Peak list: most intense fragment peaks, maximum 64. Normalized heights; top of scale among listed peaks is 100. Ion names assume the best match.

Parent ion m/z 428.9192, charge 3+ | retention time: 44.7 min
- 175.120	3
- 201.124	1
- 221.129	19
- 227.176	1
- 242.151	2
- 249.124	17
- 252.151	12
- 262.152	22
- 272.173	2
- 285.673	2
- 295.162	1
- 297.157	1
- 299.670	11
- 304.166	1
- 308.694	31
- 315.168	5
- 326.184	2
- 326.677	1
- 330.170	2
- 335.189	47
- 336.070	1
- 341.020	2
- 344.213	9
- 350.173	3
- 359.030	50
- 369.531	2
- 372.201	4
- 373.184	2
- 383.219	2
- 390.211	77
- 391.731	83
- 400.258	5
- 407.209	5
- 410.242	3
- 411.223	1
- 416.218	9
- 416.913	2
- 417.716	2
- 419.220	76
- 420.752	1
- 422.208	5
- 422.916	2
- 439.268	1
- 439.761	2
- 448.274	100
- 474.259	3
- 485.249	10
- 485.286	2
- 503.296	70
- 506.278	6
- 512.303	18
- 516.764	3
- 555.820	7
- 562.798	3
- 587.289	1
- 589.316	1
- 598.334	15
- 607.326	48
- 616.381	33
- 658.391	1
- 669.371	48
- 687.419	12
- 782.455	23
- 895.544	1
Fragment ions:
175.120,y1 +R
262.152,y2 +S
390.211,y3 +Q
503.296,y4 +L
252.151,y4 2+
616.381,y5 +L
308.694,y5 2+
687.419,y6 +A
344.213,y6 2+
485.249,b4
598.334,b5 +L
299.670,b5 2+
669.371,b6 +A
335.189,b6 2+
782.455,b7 +L
391.731,b7 2+
895.544,b8 +L
448.274,b8 2+
512.303,b9 2+ +Q
555.820,b10 2+ +S
372.201,y3-H2O
373.184,y3-NH3
485.286,y4-H2O
326.184,b6-H2O 2+
326.677,b6-NH3 2+
383.219,b7-NH3 2+
439.268,b8-H2O 2+
439.761,b8-NH3 2+
422.916,p-H2O 3+
227.176,internal LL
242.151,internal LQ
Interpretation: RAQELALLQSR
Certainty: confident, 99%
Modifications: none
Precursor mass error: +3.7 ppm
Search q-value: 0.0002
Protein's organism: Mus musculus

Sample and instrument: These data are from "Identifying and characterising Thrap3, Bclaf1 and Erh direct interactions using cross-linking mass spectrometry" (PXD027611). Sampled organism(s): Mus musculus. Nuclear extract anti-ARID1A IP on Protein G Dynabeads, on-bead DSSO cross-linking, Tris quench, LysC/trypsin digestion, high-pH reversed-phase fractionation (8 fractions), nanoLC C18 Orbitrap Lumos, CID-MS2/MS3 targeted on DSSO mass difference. The sample: strain: mouse embryonic stem cells; material: nuclear extract; treatment: DSSO cross-linking; extract: anti-ARID1A immunoprecipitation, high-pH reversed-phase fractionated. For digestion, trypsin was used. Fragmentation: CID; instrument: Orbitrap Fusion Lumos.